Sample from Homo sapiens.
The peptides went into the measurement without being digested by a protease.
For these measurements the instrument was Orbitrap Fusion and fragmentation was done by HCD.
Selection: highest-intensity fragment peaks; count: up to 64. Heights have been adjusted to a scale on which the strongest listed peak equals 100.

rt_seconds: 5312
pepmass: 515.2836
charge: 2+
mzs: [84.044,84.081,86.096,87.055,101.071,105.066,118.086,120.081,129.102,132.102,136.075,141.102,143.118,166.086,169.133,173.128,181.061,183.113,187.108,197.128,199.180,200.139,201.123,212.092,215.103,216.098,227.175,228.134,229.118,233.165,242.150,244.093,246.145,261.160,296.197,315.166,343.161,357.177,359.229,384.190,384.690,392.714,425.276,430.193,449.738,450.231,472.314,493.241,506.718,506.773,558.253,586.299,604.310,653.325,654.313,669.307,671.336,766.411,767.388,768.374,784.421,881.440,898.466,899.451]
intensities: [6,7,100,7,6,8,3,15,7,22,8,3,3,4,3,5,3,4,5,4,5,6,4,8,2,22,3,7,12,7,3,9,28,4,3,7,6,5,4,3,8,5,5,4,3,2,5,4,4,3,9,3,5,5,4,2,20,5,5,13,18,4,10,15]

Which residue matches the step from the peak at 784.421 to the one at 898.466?
Gap: 114.045 | Match: asparagine (N) | Residue mass: 114.043

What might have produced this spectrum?
SQVDQLLNI
Assignment confidence: 0.98

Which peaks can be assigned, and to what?
immonium L/I 86.096; y2 246.145; y1 132.102; b2 216.098; b6 671.336; b7 784.421; y2-NH3 229.118; b8 898.466; b5 558.253; internal-DQ 244.093; y2-H2O 228.134; b3 315.166; immonium N 87.055; immonium Q-NH3 84.044; internal-QVD 343.161; immonium Q 101.071; y4 472.314; b6-H2O 653.325; internal-VD-CO 187.108; internal-LL-CO 199.180; b7-H2O 766.411; b7-NH3 767.388; internal-DQL 357.177; y3 359.229; b4 430.193; b6-NH3 654.313; b8-NH3 881.440; internal-QL 242.150; precursor-NH3++ 506.773; internal-LL 227.175; internal-VD 215.103

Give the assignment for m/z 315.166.
m/z 315.166 is labelled b3, which refers to the first 3 residues (SQV), charge 1+.

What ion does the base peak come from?
Assignment for m/z 86.096: immonium L/I, i.e. the immonium ion of leucine or isoleucine.

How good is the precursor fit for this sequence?
Calculated m/z: 515.2824; error: +2.4 ppm.

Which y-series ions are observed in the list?
y1, y2, y3 and y4.